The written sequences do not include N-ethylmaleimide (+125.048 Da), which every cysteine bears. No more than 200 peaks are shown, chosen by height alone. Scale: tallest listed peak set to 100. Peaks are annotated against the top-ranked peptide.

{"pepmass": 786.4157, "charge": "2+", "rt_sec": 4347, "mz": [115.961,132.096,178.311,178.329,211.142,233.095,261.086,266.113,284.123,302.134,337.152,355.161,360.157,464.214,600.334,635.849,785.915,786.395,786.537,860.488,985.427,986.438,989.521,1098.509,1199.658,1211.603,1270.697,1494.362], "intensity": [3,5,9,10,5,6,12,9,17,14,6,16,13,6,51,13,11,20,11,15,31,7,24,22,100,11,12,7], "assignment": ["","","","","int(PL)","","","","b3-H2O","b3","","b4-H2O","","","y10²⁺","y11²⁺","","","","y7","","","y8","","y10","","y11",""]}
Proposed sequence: EATAPLEQTLETLR
Confidence: 0.90
Molecular formula: C67H114N18O25; Intensity explained: 58%; Backbone bonds with an ion: 4 of 13; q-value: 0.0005

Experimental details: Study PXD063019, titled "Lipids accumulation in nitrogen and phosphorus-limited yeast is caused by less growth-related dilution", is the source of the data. The study's record names Yarrowia lipolytica and Rhodotorula toruloides. Conditions of this sample: strain: IFO0880; material: cells; method: label-free data-dependent acquisition, Orbitrap Fusion Lumos. Cleavage enzyme: trypsin. Precursor fragmentation: HCD.